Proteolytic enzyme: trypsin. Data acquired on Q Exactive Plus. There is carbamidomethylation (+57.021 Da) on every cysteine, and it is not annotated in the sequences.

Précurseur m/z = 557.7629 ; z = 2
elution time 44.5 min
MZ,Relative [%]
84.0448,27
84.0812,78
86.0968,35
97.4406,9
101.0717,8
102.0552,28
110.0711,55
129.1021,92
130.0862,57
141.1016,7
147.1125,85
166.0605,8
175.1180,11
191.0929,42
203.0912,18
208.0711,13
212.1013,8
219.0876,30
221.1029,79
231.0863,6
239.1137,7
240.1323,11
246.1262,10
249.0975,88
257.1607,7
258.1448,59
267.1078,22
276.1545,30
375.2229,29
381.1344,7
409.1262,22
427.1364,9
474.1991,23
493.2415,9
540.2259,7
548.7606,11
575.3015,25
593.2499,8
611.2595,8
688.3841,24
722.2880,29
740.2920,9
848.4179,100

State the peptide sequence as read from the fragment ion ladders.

The precursor ion (m/z 557.7629, charge 2+) has a neutral mass of 1113.511 Da.

Starting from water plus a proton (19.018), the y series reads from the C-terminus:
y1 147.1125: +128.0947 = K
y2 276.1545: +129.0420 = E
y3 375.2229: +99.0684 = V
y5 575.3015: +200.0786 = possibly A + E (order not shown)
y6 688.3841: +113.0826 = L/I
y7 848.4179: +160.0338 = C(+57.02)
Remaining mass between the last y ion and MH+: 266.10 = possibly E + H (order not shown)

Reading the b ions from the N-terminus, with a proton (1.007) as the start:
b2 267.1078: +266.1005 = possibly E + H (order not shown)
b3 427.1364: +160.0286 = C(+57.02)
b4 540.2259: +113.0895 = L/I
b5 611.2595: +71.0336 = A

Joining the ladders at b 611.2595 and y 375.2229: 129.04 = E

What the steps support is [266.1005 Da]CLAEVEK; they leave the rest open. Leu and Ile weigh the same, so both are written L.

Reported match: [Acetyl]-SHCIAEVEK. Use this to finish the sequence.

Gap 266.1005 -> [Acetyl]-SH (266.102)
Its calculated mass is 1113.512 Da, and the precursor gives 1113.511.

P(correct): 0.90
Ions assigned:
- 848.4179: y7+
- 129.1021: y1-H2O+
- 249.0975: b2-H2O+
- 147.1125: y1+
- 84.0812: immonium K-NH3
- 258.1448: y2-H2O+
- 130.0862: y1-NH3+
- 110.0711: immonium H
- 86.0968: immonium L/I
- 276.1545: y2+
- 375.2229: y3+
- 722.2880: b6-H2O+
- 102.0552: a1+
- 84.0448: immonium E-H2O
- 575.3015: y5+
- 688.3841: y6+
- 474.1991: int. CIAE
- 409.1262: b3-H2O+
- 267.1078: b2+
- 548.7606: precursor-H2O++
- 427.1364: b3+
- 493.2415: y8++
- 593.2499: b5-H2O+
- 611.2595: b5+
- 540.2259: b4+
- 239.1137: a2+